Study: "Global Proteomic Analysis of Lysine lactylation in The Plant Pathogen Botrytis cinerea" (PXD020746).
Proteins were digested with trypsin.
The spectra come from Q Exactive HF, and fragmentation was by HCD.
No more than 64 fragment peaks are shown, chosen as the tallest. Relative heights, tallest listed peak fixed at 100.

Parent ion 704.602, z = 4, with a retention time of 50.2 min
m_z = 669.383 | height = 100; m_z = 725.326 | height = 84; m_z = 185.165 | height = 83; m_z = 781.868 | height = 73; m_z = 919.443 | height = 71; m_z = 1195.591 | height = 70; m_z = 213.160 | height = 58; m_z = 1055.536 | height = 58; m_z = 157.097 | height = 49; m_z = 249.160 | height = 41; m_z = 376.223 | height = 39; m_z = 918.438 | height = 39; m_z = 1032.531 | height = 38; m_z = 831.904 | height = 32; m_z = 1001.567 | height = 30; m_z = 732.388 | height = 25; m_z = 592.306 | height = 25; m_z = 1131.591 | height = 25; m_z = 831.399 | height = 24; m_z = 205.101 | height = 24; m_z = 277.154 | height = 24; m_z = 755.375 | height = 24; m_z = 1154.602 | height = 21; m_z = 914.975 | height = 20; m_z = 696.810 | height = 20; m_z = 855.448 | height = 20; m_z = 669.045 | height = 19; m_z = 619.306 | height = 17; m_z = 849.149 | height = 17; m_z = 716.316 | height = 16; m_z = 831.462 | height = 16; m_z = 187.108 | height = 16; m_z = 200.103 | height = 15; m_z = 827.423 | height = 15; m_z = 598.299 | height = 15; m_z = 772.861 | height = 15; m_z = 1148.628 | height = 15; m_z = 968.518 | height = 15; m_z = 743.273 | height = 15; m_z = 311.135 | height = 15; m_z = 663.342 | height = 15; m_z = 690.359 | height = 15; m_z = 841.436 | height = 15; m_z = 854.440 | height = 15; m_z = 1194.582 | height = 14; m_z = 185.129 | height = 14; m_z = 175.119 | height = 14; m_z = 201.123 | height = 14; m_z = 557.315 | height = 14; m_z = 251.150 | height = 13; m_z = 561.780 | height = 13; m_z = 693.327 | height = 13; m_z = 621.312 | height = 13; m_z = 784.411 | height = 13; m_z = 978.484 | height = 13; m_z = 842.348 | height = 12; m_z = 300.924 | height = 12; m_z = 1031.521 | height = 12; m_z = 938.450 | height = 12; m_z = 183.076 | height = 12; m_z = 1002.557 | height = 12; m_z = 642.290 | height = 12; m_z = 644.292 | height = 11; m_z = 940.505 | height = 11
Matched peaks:
696.810  y12++
725.326  y13++
781.868  y14++
831.399  y15++
938.450  y17++
185.129  b2
669.383  b7
784.411  b8
841.436  b9
940.505  b10
1055.536  b11
1154.602  b12
1194.582  b23++
187.108  y2-NH3
693.327  y13-CH4SO++
716.316  y13-H2O++
772.861  y14-H2O++
831.904  y15++ isotope
Interpretation: IAVQTGVDGVDVVIGTSSYLM[Oxidation]EHSHGK
Estimated probability: 90%
Elemental formula: C121H195N33O42S | Explained intensity: 33% | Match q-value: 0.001 | Measured neutral mass: 2814.379 Da | Residues the ladder does not order: I1-A2, V3-V7, T16-H23, S24-K27